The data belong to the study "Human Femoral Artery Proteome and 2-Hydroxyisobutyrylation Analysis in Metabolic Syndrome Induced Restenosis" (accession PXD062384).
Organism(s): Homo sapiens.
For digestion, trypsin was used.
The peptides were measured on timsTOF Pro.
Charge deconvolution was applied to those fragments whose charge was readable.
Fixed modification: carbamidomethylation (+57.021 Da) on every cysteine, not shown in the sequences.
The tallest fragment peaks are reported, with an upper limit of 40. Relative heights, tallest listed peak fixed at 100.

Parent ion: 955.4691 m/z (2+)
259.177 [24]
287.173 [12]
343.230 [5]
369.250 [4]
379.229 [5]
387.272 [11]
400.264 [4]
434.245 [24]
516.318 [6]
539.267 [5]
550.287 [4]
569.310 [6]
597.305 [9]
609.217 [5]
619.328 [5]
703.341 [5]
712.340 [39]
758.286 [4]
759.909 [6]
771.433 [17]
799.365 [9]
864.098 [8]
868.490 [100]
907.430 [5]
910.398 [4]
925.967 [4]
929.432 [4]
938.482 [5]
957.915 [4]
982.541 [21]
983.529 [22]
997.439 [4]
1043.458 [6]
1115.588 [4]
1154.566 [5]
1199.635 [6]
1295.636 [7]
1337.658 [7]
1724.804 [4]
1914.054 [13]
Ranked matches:
1. [+26.0157]-IFFYDSENPPASEVLR (confidence 0.90)
Cleavages seen: 10 of 15
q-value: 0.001
Source protein: Serum paraoxonase/arylesterase 1 (PON1, P27169)
Order not fixed by the main ion series: I1-F2, P10-S12, V14-R16
Fragment assignments:
- a2, 259.177
- b2, 287.173
- y3, 387.272
- b3, 434.245
- y4, 516.318
- a4, 569.310
- b4, 597.305
- b5, 712.340
- y7, 771.433
- b6, 799.365
- y8, 868.490
- b7-H2O, 910.398
- y9, 982.541
- y12-H2O, 1295.636